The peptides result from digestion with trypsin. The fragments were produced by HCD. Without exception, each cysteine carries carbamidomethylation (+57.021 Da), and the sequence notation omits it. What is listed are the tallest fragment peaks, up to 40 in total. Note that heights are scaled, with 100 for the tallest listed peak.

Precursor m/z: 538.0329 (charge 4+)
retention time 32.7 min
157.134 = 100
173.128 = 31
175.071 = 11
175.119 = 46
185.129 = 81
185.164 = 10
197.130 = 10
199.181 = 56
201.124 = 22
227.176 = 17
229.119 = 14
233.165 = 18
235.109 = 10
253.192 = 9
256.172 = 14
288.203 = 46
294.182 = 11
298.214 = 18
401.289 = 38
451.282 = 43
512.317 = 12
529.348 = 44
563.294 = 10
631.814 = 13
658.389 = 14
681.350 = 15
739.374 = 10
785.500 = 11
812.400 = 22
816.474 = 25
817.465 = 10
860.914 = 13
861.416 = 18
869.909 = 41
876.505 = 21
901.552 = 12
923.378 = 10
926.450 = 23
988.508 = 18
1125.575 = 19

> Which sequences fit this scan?
1. IAIIDFDVHHGN[Deamidated]GTEQIIR [good]

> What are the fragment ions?
m/z 157.134: a2+
m/z 175.119: y1+
m/z 185.129: b2+
m/z 199.181: int(II-CO)
m/z 201.124: int(ID-CO)
m/z 227.176: int(II)
m/z 229.119: int(ID)
m/z 288.203: y2+
m/z 298.214: b3+
m/z 401.289: y3+
m/z 512.317: y4-NH3+
m/z 529.348: y4+
m/z 563.294: y10++
m/z 631.814: y11++
m/z 658.389: y5+
m/z 681.350: y12++
m/z 812.400: y14++
m/z 860.914: y15-H2O++
m/z 861.416: y15-H2O++ isotope
m/z 869.909: y15++
m/z 926.450: y16++
m/z 988.508: y9+
m/z 1125.575: y10+

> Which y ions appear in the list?
y1, y2, y3, y4, y5, y9, y10, y11, y12, y14, y15 and y16.

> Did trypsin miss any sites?
No, none.